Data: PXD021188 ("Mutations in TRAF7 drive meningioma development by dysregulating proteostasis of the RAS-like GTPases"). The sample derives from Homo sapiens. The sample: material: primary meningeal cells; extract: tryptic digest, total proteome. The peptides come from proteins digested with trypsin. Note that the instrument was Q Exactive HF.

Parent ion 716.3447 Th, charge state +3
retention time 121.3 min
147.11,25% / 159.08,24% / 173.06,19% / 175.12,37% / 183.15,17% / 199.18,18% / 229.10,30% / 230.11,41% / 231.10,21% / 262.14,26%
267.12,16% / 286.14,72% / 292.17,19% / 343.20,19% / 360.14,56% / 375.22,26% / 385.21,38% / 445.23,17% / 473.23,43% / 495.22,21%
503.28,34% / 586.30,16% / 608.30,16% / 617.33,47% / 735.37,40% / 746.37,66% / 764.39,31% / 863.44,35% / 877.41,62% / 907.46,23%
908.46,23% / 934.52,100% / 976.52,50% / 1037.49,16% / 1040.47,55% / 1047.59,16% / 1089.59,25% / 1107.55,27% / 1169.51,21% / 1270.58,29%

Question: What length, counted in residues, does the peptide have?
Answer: Number of residues: 18.

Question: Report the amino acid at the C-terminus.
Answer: K = lysine.

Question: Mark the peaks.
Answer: 147.11 = y1 +K | 262.14 = y2 +D | 375.22 = y3 +L | 503.28 = y5 +GA | 617.33 = y6 +N | 746.37 = y7 +E | 877.41 = y8 +M | 1040.47 = y9 +Y | 1169.51 = y10 +E | 1270.58 = y11 +T | 292.17 = b2 +YK | 764.39 = b6 | 1107.55 = b9 +ITE | 360.14 = internal-PMM | 473.23 = internal-PMMI

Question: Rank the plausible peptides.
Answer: YKPMMIITEYMENGALDK (firm, 99%)

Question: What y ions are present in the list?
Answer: y1, y2, y3, y5, y6, y7, y8, y9, y10 and y11.

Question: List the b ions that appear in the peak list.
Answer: b2, b6 and b9.